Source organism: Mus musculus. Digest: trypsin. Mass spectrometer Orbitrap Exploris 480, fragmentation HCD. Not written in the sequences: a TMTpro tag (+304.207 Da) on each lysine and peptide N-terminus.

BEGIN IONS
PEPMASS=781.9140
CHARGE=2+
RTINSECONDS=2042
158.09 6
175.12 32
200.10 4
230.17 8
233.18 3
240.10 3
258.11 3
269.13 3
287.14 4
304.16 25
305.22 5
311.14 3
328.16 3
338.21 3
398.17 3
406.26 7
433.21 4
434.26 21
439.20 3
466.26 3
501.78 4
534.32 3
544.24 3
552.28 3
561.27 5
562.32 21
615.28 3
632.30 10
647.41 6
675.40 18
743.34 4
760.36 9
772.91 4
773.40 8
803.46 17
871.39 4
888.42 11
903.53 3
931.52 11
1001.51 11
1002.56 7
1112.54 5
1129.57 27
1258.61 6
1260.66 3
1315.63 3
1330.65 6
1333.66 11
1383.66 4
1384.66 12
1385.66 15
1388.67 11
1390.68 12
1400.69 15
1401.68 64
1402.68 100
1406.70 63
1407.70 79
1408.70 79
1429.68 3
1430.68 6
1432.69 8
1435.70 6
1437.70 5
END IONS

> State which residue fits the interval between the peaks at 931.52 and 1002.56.
Observed difference: 71.04. Matching residue: alanine (A). Residue mass: 71.04.

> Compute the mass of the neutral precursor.
Take the m/z, subtract 1.00728, multiply what remains by 2, and you get 1561.813 Da.

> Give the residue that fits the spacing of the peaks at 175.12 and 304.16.
That is a gap of 129.04, so it matches glutamate (E) (residue mass 129.04).

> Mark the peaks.
175.12: y1 +R, 304.16: y2 +E, 433.21: y3 +E, 561.27: y4 +Q, 632.30: y5 +A, 760.36: y6 +Q, 888.42: y7 +Q, 1001.51: y8 +L, 1129.57: y9 +Q, 434.26: b1 +E, 562.32: b2 +Q, 675.40: b3 +L, 803.46: b4 +Q, 931.52: b5 +Q, 1002.56: b6 +A, 158.09: y1-NH3, 287.14: y2-NH3, 544.24: y4-NH3, 615.28: y5-NH3, 743.34: y6-NH3, 871.39: y7-NH3, 1112.54: y9-NH3, 406.26: a1, 534.32: a2, 647.41: a3, 903.53: a5, 772.91: parent-H2O²⁺, 773.40: parent-NH3²⁺, 328.16: internal-QQA, 305.22: tag ion

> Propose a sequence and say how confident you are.
EQLQQAQEER
Confidence: 0.99

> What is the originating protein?
GRIP1-associated protein 1 (Gripap1, Q8VD04), residues 535 to 544.

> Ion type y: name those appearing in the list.
y1, y2, y3, y4, y5, y6, y7, y8 and y9.

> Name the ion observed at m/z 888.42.
The ion observed at m/z 888.42 is y7. It represents the last 7 residues (QQAQEER), charge 1+.